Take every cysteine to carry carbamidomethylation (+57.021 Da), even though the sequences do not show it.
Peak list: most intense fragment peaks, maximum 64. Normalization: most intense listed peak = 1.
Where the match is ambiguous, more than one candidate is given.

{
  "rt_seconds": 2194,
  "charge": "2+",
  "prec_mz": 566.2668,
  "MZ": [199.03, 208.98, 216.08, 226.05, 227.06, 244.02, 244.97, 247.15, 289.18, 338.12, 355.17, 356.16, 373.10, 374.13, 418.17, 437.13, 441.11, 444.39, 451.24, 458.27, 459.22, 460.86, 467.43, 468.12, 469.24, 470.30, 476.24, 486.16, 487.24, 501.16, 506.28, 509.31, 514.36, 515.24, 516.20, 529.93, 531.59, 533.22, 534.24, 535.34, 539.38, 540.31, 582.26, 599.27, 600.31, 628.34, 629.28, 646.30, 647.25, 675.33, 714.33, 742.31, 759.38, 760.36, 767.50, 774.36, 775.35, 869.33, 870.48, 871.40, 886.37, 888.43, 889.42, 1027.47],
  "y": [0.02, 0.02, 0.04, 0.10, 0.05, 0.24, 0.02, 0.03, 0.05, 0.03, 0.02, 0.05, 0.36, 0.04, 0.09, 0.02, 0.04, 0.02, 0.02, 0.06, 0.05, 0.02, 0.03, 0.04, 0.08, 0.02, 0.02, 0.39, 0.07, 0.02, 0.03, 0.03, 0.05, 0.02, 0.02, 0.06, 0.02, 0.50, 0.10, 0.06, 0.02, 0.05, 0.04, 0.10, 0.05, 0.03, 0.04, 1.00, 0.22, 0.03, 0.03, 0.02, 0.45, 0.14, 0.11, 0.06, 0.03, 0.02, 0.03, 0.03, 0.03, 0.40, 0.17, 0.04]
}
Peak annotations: 289.18 y2, 418.17 y3, 533.22 y4, 646.30 y5, 759.38 y6, 888.43 y7, 244.02 b2, 373.10 b3, 486.16 b4, 599.27 b5, 714.33 b6, 516.20 y4-NH3, 628.34 y5-H2O, 629.28 y5-NH3, 742.31 y6-NH3, 870.48 y7-H2O, 226.05 b2-H2O, 355.17 b3-H2O, 356.16 b3-NH3, 468.12 b4-H2O, 469.24 b4-NH3, 582.26 b5-NH3, 216.08 a2, 374.13 b3 M+1, 470.30 b4-NH3 M+1, 487.24 b4 M+1, 534.24 y4 M+1, 600.31 b5 M+1, 647.25 y5 M+1, 760.36 y6 M+1, 889.42 y7 M+1
Peptide: NEEIIDENR - 99%
Modifications: none | Chemical formula: C45H74N14O20 | Mass error: -1.2 ppm | Bonds covered: 6 of 8 | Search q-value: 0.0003 | Source protein: ABC transporter ATP binding protein (mhp512, Q600E3) | Observed mass: 1130.519 Da

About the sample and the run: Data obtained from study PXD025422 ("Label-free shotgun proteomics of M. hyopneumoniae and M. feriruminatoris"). Organisms in this study: Mesomycoplasma hyopneumoniae 232 and Mycoplasma feriruminatoris. Conditions of this sample: strain: 232; material: cells; medium: Hayflick medium without glucose with 0.5% sodium pyruvate; time: 48 h growth. For digestion, trypsin was used. Measured on LTQ Orbitrap Velos (CID). Fragments were measured at unit resolution, so match them within 0.5 m/z.